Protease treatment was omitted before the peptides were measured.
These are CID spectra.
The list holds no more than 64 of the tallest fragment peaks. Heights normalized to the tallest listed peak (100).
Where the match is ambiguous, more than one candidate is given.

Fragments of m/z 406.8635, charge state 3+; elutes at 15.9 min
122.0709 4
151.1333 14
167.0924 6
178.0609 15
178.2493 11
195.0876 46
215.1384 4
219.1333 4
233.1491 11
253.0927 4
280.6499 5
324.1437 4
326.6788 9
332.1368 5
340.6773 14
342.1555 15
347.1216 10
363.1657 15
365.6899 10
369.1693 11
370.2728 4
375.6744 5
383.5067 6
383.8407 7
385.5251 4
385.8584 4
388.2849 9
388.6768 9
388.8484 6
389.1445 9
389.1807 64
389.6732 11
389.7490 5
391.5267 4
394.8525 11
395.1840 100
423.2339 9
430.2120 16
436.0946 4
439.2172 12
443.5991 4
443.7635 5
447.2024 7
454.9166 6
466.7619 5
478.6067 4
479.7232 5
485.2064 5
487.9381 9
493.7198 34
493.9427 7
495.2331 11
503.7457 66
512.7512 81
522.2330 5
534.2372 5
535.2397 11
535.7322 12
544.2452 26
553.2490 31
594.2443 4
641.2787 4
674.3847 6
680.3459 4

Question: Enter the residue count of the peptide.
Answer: 12 residues long.

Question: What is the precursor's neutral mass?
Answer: Using (m/z − 1.00728) × 3, the mass is 1217.569 Da.

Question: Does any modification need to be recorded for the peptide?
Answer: No, there is none to report.

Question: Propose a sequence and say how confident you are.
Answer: GHFGGANHAHTL 0.99

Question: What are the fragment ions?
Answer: y10++ = 512.7512 | y10-H2O++ = 503.7457 | b2 = 195.0876 | b10++ = 493.7198 | b11++ = 544.2452 | y9-H2O++ = 430.2120 | b3 = 342.1555 | y9++ = 439.2172 | b11-NH3++ = 535.7322 | b8++ = 389.6732 | y2 = 233.1491 | b11-H2O++ = 535.2397 | y4-H2O = 423.2339 | a2 = 167.0924 | y5-H2O++ = 280.6499 | b10-NH3++ = 485.2064 | b7 = 641.2787 | b3-H2O = 324.1437 | y2-H2O = 215.1384